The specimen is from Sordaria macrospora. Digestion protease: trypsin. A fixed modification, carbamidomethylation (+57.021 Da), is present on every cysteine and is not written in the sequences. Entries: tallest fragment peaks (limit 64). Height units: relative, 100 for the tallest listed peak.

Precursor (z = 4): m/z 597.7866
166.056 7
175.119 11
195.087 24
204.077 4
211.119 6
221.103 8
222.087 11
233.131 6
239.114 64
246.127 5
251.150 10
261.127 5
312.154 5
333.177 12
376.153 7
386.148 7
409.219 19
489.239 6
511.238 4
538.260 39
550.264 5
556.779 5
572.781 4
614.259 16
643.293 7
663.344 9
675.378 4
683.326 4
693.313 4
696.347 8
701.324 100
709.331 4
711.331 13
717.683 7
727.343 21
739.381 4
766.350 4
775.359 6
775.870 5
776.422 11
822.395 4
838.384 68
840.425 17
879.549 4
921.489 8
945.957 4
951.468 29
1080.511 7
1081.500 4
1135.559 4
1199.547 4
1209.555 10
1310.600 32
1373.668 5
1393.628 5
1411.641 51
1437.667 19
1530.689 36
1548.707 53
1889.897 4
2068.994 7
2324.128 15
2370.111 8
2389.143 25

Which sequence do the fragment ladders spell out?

Precursor m/z 597.7866 at 4+ works out to 2387.117 Da neutral mass.

y series read C-terminus first; origin at water plus a proton (19.018):
y1 175.119: +156.101 = R
y3 409.219: +234.100 = perhaps A + Y, or F + S, or H + P (order unknown)
y4 538.260: +129.041 = E
y5 701.324: +163.064 = Y
y6 838.384: +137.060 = H
y7 951.468: +113.084 = L/I
y8 1080.511: +129.043 = E
y9 1209.555: +129.044 = E
y10 1310.600: +101.045 = T
y11 1411.641: +101.041 = T
y12 1548.707: +137.066 = H
y? 1889.897: +341.190 = an open gap
From the last y ion to the whole peptide (MH+): 498.23 = an open gap

b series, N-terminal end first, starting from the mass of a proton (1.007):
b2 239.114: +238.107 = perhaps H + T (order unknown)
b3 386.148: +147.034 = M(+15.99)
b5 614.259: +228.111 = perhaps D + L/I, or E + V, or M + P (order unknown)
b6 727.343: +113.084 = L/I
b7 840.425: +113.082 = L/I
b? 1437.667: +597.242 = an open gap

b 386.148 plus y 1889.897 differs from the neutral mass plus two protons by 113.09 = L/I
b 614.259 plus y 1889.897 differs from the neutral mass plus two protons by 115.02 = D

So far the sequence reads (238.107 Da)M[Oxidation]LDLLHTTEELHYE(234.100 Da)R, with masses in place of the unread parts. L stands for leucine or isoleucine, which have the same mass.

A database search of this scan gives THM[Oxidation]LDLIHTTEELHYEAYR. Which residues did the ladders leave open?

The gap of 238.107 is TH, calculated 238.107.
The gap of 234.100 is AY, calculated 234.100.
The peptide's calculated mass is 2387.122 Da.

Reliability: very high
What each peak is: [(701.324, "y5"), (838.384, "y6"), (239.114, "b2"), (1548.707, "y12"), (1411.641, "y11"), (538.260, "y4"), (1530.689, "y12-H2O"), (1310.600, "y10"), (951.468, "y7"), (727.343, "b6"), (1437.667, "b12"), (409.219, "y3"), (840.425, "b7"), (614.259, "b5"), (175.119, "y1"), (1209.555, "y9"), (251.150, "int. IH"), (663.344, "b6-CH4SO"), (221.103, "b2-H2O"), (386.148, "b3"), (1080.511, "y8"), (376.153, "int. M[Oxidation]LD"), (211.119, "a2"), (489.239, "int. M[Oxidation]LDL"), (233.131, "int. M[Oxidation]L-CO"), (550.264, "b5-CH4SO"), (261.127, "int. M[Oxidation]L"), (1393.628, "y11-H2O"), (1373.668, "b12-CH4SO"), (766.350, "y12-NH3 2+"), (822.395, "y13-H2O 2+"), (1889.897, "y15"), (709.331, "b6-H2O")]